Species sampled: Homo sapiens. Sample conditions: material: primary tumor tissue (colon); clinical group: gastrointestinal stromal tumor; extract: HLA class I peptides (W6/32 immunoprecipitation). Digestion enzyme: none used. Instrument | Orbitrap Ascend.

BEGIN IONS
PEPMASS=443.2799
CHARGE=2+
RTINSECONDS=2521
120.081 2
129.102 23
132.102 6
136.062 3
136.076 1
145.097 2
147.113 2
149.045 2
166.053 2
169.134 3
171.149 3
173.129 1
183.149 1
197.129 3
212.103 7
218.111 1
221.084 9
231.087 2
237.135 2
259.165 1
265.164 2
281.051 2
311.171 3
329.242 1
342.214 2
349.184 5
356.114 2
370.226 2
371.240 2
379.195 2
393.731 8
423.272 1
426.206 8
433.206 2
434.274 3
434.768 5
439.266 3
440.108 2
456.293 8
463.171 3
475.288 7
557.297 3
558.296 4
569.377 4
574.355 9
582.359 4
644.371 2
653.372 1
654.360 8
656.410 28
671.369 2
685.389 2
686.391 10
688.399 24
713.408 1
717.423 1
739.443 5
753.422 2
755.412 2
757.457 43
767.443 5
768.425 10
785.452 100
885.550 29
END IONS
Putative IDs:
1) KTSLPRAL	very strong, 99%
PTMs: none; Formula: C39H72N12O11; Mass error: +1.0 ppm; Explained intensity: 31%; Cleavages seen: 6 of 7; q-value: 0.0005; Protein match: Sterol regulatory element-binding protein 1 (SREBF1, P36956); Position in protein: 727-734
Matched peaks: y1 at 132.102, y4 at 456.293, y5 at 569.377, y6 at 656.410, y7 at 757.457, b6^2 at 342.214, y4-NH3 at 439.266, y7-H2O at 739.443, y7-H2O^2 at 370.226, parent-H2O^2 at 434.274, parent-NH3^2 at 434.768, parent at 885.550